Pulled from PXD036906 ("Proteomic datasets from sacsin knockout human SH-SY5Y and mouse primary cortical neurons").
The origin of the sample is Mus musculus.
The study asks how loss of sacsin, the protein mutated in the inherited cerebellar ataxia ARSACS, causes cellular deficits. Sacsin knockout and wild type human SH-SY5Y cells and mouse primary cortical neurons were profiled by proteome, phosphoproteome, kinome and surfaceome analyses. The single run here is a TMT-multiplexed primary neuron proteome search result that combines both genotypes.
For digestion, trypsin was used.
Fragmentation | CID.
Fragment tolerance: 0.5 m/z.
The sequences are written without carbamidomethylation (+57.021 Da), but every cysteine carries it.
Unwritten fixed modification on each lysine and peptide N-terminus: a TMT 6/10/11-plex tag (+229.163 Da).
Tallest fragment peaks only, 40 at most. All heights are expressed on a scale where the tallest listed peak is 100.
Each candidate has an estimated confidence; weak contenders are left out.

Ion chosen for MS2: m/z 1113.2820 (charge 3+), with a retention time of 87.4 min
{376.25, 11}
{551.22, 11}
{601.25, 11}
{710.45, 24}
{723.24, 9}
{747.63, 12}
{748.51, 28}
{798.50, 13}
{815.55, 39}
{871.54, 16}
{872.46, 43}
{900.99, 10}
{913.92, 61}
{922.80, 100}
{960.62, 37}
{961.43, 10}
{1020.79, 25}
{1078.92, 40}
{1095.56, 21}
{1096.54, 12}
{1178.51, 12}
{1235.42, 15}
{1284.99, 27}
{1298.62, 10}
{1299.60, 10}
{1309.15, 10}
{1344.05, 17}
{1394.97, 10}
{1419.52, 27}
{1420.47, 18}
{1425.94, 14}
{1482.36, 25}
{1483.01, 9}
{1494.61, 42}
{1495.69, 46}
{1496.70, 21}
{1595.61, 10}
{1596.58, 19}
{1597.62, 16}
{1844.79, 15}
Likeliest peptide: HALPAGGGAAGSGDAPLLTPVSVQNFAYLK
P(correct): 90%
Chemical formula: C146[13C]8H243N37[15N]2O43 | Precursor error: +0.2 ppm | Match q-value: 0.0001 | Source protein: T-complex protein 11-like protein 1 (Tcp11l1, Q8BTG3) | Protein positions: 282-311 | Taxon: Mus musculus | Residues whose order the peaks leave open: H1-L3, P4-A15, P16-L17, P20-V21, S22-F26, Y28-L29
Peak assignments:
y_1: 376.25
b_3: 551.22
b_15++: 710.45
y_4: 723.24
y_12++: 798.50
b_17++: 815.55
b_18++ or b_8-H2O: 872.46
b_19++: 922.80
b_21++: 1020.79
y_7-NH3: 1095.56
y_7-NH3 iso1: 1096.54
y_9: 1298.62
y_9 iso1: 1299.60
b_27++: 1344.05
b_15: 1419.52
b_15 iso1: 1420.47
y_11: 1494.61
y_11 iso1: 1495.69